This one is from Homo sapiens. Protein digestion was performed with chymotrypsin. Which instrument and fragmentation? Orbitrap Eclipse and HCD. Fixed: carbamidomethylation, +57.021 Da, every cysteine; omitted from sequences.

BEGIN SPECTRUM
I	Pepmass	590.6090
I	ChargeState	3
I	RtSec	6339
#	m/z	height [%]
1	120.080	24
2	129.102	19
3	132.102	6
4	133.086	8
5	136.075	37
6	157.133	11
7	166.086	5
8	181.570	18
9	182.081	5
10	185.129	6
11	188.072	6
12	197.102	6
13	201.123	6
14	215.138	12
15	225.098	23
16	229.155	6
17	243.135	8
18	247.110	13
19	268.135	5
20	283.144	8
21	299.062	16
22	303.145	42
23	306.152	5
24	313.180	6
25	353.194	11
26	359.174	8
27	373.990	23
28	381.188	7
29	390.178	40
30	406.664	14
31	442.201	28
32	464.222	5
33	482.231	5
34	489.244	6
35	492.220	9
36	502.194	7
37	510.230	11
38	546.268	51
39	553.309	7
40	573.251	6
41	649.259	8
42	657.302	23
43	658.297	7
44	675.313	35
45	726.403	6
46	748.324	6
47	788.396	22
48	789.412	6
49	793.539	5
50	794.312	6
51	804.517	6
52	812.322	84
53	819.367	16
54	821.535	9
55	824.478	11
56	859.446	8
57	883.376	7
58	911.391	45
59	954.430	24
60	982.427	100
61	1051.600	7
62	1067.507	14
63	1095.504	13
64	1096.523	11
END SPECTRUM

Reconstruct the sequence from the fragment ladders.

The precursor m/z of 590.6090 at charge 3+ translates to a neutral mass of 1768.805 Da.

The y series is read from the C-terminus and starts from water plus a proton (19.018):
y1 166.086: +147.068 = F
y2 303.145: +137.059 = H
y3 390.178: +87.033 = S
y4 489.244: +99.066 = V
y5 546.268: +57.024 = G
y6 675.313: +129.045 = E
y7 788.396: +113.083 = L/I
Between the last y ion and the whole peptide (MH+): 981.42 = a gap of unknown composition

b series, N-terminal end first, starting from the mass of a proton (1.007):
b 812.322: +811.315 = a gap of unknown composition
b 911.391: +99.069 = V
b 982.427: +71.036 = A
b 1095.504: +113.077 = L/I

Putting the steps together: [811.315]VALEGVSHF. This is not a full sequence. Each L may be isoleucine.

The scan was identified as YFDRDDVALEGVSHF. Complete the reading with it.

811.315 Da is YFDRDD, whose residues add up to 811.314.
Its calculated mass is 1768.806 Da, and the precursor gives 1768.805.

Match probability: 0.99
What each peak is: imm. F 120.080, imm. Y 136.075, int AL-CO 157.133, y1 166.086, int AL 185.129, int SH-CO 197.102, int LE-CO 215.138, int SH 225.098, int LE 243.135, a2 283.144, y2 303.145, int GVSH 381.188, y3 390.178, b6^2 406.664, y4 489.244, y5 546.268, y6-H2O 657.302, y6 675.313, y7 788.396, b6-H2O 794.312, b6 812.322, b7 911.391, a8 954.430, b8 982.427, b9 1095.504